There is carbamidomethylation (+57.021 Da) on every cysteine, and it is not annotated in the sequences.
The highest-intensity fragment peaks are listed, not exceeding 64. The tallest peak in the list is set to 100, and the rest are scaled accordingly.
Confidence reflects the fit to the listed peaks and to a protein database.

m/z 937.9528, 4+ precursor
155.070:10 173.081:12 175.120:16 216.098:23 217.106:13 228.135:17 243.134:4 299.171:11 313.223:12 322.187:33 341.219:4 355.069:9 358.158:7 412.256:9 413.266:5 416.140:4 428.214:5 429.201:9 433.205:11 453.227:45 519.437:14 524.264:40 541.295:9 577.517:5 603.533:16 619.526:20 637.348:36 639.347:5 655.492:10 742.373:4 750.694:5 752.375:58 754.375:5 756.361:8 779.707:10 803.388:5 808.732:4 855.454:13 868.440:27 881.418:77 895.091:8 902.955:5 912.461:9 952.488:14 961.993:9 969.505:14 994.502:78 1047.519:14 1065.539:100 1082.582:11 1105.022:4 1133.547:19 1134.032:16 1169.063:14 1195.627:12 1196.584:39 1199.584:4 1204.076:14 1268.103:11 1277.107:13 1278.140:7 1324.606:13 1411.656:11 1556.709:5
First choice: GAISQANINLIGSHCGVSTGEDGVSQMALEDLAMFR (90%)
Error: +4.4 ppm | Species: Homo sapiens | Observed mass: 3747.782 Da
Annotation:
1065.539  y9
994.502  y8
881.418  y7
752.375  y6
453.227  y3
524.264  y4
1196.584  y10
637.348  y5
322.187  y2
216.098  internal SQ
228.135  internal NI
175.120  y1
1047.519  y9-18
1204.076  b25-18^2
1277.107  b26^2
299.171  internal ANI
1268.103  b26-18^2
358.158  internal LED
1556.709  b31^2
243.134  internal LE
341.219  internal INL

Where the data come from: Organism of origin: Homo sapiens. Precursor fragmentation: HCD.